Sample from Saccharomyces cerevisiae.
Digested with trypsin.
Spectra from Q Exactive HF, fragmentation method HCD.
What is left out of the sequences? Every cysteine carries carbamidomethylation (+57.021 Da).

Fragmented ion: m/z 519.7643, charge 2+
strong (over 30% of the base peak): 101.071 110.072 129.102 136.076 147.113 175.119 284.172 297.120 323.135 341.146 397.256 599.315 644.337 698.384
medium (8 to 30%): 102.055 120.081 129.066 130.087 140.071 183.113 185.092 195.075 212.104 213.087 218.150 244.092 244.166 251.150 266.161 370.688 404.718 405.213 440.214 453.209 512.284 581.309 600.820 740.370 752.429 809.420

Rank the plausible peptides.
[-17.0265]-QTQVSDIHK (0.99)

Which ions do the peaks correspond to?
101.07 is immonium Q, 110.07 is immonium H, 129.10 is y(1)-18, 130.09 is y(1)-17, 147.11 is y(1), 185.09 is a(2), 195.08 is b(2)-18, 213.09 is b(2), 251.15 is IH internal, 266.16 is y(2)-18, 284.17 is y(2), 323.14 is b(3)-18, 341.15 is b(3), 397.26 is y(3), 404.72 is y(7)-18(2+), 405.21 is y(7)-17(2+), 440.21 is b(4), 453.21 is SDIH internal, 512.28 is y(4), 581.31 is y(5)-18, 599.32 is y(5), 698.38 is y(6), 809.42 is y(7)-17

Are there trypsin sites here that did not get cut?
There are none.

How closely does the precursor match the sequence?
We calculate m/z 519.7644, so the error is -0.1 ppm.